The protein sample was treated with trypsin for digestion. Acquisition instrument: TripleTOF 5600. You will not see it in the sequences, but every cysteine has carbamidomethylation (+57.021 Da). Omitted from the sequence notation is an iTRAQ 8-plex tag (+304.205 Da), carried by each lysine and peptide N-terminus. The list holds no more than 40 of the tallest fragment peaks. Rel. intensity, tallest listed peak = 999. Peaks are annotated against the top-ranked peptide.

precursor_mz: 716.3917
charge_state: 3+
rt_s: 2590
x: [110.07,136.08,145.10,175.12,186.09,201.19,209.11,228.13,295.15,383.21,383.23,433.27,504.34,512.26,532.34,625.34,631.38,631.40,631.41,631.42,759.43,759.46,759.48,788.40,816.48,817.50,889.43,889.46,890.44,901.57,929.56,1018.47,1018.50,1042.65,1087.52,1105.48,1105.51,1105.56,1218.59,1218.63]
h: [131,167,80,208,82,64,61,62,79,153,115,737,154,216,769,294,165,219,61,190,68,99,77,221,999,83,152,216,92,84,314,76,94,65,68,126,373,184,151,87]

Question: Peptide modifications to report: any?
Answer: The answer is no.

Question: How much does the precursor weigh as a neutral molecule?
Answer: 2146.153 Da; that is (m/z − 1.00728) times 3.

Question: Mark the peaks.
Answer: 110.07 (immonium H), 136.08 (immonium Y), 175.12 (y1), 186.09 (int QG), 228.13 (int VQ), 295.15 (y2-NH3), 383.21 (y3), 433.27 (b1), 504.34 (a2), 512.26 (y4), 532.34 (b2), 625.34 (y5), 631.41 (b3), 759.46 (b4), 788.40 (y6), 816.48 (b5), 889.46 (y7), 929.56 (b6), 1018.50 (y8), 1042.65 (b7), 1087.52 (y9-H2O), 1105.51 (y9), 1218.63 (y10)

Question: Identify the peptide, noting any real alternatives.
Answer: QVVQGLLSETYLEAHR [99%]

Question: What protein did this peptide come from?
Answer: DNA replication licensing factor MCM7 (MCM7, A0ABI7W5K8), residues 287 to 302.

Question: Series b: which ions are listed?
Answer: b1, b2, b3, b4, b5, b6 and b7.

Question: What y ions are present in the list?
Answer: y1, y3, y4, y5, y6, y7, y8, y9 and y10.